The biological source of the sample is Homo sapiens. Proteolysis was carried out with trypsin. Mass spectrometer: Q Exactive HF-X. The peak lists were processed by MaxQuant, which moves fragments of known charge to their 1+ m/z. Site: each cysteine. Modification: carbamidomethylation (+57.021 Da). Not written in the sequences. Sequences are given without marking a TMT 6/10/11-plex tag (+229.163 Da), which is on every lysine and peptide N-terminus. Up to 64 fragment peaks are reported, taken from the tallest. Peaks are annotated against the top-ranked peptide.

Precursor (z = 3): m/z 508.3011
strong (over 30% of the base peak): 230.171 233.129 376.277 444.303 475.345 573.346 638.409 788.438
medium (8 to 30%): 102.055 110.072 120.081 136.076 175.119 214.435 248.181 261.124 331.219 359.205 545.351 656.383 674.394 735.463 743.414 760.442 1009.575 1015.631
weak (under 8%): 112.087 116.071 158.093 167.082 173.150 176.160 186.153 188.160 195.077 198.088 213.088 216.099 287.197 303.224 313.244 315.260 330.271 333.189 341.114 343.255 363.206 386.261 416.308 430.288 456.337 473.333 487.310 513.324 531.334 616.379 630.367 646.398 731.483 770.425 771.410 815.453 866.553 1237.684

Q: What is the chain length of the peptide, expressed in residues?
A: 9 residues long.

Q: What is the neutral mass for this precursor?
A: The value is 1521.881 Da, the product of (m/z − 1.00728) and 3.

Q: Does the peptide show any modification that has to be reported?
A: The answer is no.

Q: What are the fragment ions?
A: 376.277 -> y(1), 475.345 -> y(2), 638.409 -> y(3), 735.463 -> y(4), 331.219 -> b(1), 444.303 -> b(2), 573.346 -> b(3), 674.394 -> b(4), 788.438 -> b(5), 656.383 -> b(4)-H2O, 770.425 -> b(5)-H2O, 771.410 -> b(5)-NH3, 303.224 -> a(1), 416.308 -> a(2), 545.351 -> a(3), 646.398 -> a(4), 760.442 -> a(5), 198.088 -> int. TN-H2O, 216.099 -> int. TN, 233.129 -> int. PY-CO, 261.124 -> int. PY, 102.055 -> imm(E), 136.076 -> imm(Y), 230.171 -> tag ion

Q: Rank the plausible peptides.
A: TLETNPYVK [99%]

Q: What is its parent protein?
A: Mitochondrial inner membrane protease ATP23 homolog (ATP23, Q9Y6H3), residues 59 to 67.